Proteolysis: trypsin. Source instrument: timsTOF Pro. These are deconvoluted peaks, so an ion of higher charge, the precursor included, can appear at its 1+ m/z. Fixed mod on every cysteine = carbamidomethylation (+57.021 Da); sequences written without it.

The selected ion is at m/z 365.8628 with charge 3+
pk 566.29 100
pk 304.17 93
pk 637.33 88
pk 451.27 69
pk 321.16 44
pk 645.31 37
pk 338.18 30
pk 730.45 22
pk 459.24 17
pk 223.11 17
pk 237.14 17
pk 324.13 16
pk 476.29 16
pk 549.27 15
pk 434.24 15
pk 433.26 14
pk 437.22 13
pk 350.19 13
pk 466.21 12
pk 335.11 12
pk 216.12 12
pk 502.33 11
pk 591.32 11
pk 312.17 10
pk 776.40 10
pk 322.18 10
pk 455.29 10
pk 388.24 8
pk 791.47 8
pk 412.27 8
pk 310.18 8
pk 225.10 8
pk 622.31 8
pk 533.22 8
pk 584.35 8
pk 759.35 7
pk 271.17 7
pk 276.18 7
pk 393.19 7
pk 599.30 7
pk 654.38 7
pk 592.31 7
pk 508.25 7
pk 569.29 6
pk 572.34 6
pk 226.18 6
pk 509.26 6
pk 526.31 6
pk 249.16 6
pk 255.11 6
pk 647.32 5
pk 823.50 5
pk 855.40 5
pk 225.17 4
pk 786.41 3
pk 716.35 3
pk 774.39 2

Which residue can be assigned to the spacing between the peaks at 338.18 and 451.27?
Delta = 113.09; match: leucine or isoleucine (L/I) (residue mass 113.08).

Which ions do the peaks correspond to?
338.18  y2
451.27  y3
566.29  y4
637.33  y5
774.39  y6
322.18  b3
459.24  b4
645.31  b6
321.16  y2-NH3
433.26  y3-H2O
434.24  y3-NH3
549.27  y4-NH3
304.17  b3-H2O
324.13  internal HAD

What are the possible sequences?
HAIHADIYR
Estimated probability: 98%

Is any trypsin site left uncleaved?
There are none.

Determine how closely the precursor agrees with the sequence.
Referenced to the computed m/z of 365.8613, the error is +4.0 ppm.

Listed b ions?
b3, b4 and b6.

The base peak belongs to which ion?
What appears at m/z 566.29 is y4, namely the last 4 residues (DIYR), charge 1+.